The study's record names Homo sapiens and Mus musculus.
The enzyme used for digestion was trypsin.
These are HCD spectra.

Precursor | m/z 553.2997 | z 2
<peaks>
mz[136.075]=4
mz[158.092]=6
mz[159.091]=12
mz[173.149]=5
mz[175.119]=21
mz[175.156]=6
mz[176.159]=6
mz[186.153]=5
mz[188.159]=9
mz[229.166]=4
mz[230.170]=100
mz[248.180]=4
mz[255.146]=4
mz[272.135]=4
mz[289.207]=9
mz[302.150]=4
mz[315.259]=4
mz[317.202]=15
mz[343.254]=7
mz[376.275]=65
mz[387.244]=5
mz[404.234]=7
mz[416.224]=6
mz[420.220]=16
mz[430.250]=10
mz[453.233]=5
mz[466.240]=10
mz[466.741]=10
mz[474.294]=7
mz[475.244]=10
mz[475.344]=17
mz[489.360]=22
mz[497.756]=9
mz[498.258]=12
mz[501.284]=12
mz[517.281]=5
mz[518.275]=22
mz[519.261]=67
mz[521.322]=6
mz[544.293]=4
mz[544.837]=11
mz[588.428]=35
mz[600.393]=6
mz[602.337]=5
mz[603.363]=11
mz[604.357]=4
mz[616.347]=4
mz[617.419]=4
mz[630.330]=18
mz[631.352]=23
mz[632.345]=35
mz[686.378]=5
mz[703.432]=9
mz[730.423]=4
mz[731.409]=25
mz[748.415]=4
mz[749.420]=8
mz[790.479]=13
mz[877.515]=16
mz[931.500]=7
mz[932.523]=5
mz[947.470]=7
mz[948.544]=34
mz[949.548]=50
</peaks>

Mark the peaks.
ion	m/z
y1 +R	175.119
y3 +WN	475.244
b1 +(tmt)-S	317.202
b2 +S	404.234
b3 +N	518.275
b4 +I	631.352
b6 +WN	931.500
y1-17	158.092
y2-17	272.135
a1	289.207
a4	603.363
p-18^2	544.293
W immonium	159.091
cleaved tag	230.170

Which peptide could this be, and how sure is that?
(tmt)-SSNIWNR
Est. probability: 90%

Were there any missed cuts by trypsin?
Count: 0.

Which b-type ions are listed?
b1, b2, b3, b4 and b6.